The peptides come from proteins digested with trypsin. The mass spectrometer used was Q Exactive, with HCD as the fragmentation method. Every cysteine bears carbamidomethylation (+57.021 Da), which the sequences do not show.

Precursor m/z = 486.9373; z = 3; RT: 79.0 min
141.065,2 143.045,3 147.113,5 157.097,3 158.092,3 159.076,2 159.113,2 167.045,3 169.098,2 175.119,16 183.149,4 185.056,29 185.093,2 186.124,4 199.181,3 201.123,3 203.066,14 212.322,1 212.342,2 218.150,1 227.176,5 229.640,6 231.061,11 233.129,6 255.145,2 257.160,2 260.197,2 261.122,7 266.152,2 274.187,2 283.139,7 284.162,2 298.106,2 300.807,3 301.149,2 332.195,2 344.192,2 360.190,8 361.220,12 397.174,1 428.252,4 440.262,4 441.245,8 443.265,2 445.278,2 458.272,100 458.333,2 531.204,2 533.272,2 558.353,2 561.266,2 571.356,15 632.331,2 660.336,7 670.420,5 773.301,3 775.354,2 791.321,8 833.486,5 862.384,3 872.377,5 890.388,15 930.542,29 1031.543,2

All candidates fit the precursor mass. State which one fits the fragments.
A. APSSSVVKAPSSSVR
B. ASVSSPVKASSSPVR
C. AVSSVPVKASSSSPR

Answer: B, ASVSSPVKASSSPVR.

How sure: strong, 90%
Peaks accounted for: 175.119 = y1 | 274.187 = y2 | 186.124 = y3^2 | 458.272 = y4 | 229.640 = y4^2 | 632.331 = y6 | 930.542 = y9 | 159.076 = b2 | 158.092 = y1-17 | 257.160 = y2-17 | 440.262 = y4-18 | 441.245 = y4-17 | 141.065 = b2-18 | 157.097 = internal-SP-28 | 185.093 = internal-SP | 266.152 = internal-SPV-18 | 284.162 = internal-SPV